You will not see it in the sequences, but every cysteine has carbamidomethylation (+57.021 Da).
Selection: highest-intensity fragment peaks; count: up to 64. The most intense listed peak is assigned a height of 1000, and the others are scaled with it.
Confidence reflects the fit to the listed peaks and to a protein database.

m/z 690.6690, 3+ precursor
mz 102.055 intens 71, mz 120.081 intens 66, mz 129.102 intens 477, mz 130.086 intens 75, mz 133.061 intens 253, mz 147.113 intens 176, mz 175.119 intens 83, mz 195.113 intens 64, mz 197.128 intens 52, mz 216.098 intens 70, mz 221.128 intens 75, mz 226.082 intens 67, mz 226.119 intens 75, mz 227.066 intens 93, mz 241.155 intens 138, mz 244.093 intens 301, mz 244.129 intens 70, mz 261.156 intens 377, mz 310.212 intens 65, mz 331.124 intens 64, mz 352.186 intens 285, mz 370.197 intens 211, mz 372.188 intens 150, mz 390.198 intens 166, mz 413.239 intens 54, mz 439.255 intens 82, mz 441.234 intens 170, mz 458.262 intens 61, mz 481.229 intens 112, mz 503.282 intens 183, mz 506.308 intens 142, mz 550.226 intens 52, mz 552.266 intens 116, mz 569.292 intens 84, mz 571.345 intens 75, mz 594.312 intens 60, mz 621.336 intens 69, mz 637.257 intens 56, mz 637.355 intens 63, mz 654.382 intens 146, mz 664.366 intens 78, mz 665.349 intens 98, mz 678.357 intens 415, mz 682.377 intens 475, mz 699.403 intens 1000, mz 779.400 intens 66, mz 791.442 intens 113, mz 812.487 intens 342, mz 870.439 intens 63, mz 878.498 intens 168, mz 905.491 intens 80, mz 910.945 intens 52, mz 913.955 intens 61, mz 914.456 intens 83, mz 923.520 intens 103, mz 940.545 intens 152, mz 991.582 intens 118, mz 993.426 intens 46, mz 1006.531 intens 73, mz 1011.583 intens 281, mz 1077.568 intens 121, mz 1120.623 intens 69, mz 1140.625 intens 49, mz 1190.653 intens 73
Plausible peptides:
* DQSPAS[Formyl]HEIATNLGDFALR: 40%
* DQSPAS[Formyl]HEIATNLGDFAIR: 40%
The I/L forms fit the peaks equally well.
Explained peaks, assuming the first:
mz 102.055 intens 71 [imm(E)], mz 120.081 intens 66 [imm(F)], mz 129.102 intens 477 [unknown], mz 130.086 intens 75 [unknown], mz 133.061 intens 253 [unknown], mz 147.113 intens 176 [unknown], mz 175.119 intens 83 [y1], mz 195.113 intens 64 [unknown], mz 197.128 intens 52 [unknown], mz 216.098 intens 70 [a2], mz 221.128 intens 75 [unknown], mz 226.082 intens 67 [b2-H2O], mz 226.119 intens 75 [unknown], mz 227.066 intens 93 [b2-NH3], mz 241.155 intens 138 [unknown], mz 244.093 intens 301 [b2], mz 244.129 intens 70 [unknown], mz 261.156 intens 377 [unknown], mz 310.212 intens 65 [unknown], mz 331.124 intens 64 [b3], mz 352.186 intens 285 [unknown], mz 370.197 intens 211 [unknown], mz 372.188 intens 150 [unknown], mz 390.198 intens 166 [unknown], mz 413.239 intens 54 [unknown], mz 439.255 intens 82 [unknown], mz 441.234 intens 170 [unknown], mz 458.262 intens 61 [unknown], mz 481.229 intens 112 [unknown], mz 503.282 intens 183 [unknown], mz 506.308 intens 142 [y4], mz 550.226 intens 52 [internal-PAS[Formyl]HE], mz 552.266 intens 116 [unknown], mz 569.292 intens 84 [unknown], mz 571.345 intens 75 [unknown], mz 594.312 intens 60 [unknown], mz 621.336 intens 69 [y5], mz 637.257 intens 56 [unknown], mz 637.355 intens 63 [unknown], mz 654.382 intens 146 [unknown], mz 664.366 intens 78 [unknown], mz 665.349 intens 98 [unknown], mz 678.357 intens 415 [y6], mz 682.377 intens 475 [unknown], mz 699.403 intens 1000 [unknown], mz 779.400 intens 66 [unknown], mz 791.442 intens 113 [y7], mz 812.487 intens 342 [unknown], mz 870.439 intens 63 [y16^2], mz 878.498 intens 168 [unknown], mz 905.491 intens 80 [y8], mz 910.945 intens 52 [unknown], mz 913.955 intens 61 [y17^2], mz 914.456 intens 83 [y17^2 M+1], mz 923.520 intens 103 [unknown], mz 940.545 intens 152 [unknown], mz 991.582 intens 118 [unknown], mz 993.426 intens 46 [b9], mz 1006.531 intens 73 [y9], mz 1011.583 intens 281 [unknown], mz 1077.568 intens 121 [y10], mz 1120.623 intens 69 [unknown], mz 1140.625 intens 49 [unknown], mz 1190.653 intens 73 [y11]

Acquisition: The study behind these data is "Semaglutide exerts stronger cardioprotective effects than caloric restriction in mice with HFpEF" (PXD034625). The sample originates from Mus musculus. Aged female mice were fed a high-fat diet with angiotensin II infusion to model HFpEF, then treated with semaglutide, vehicle or pair feeding, and compared with chow controls. Left ventricle and plasma proteomes were measured. Recorded for this sample: material: blood plasma. The enzyme used for digestion was trypsin. Fragmentation = HCD.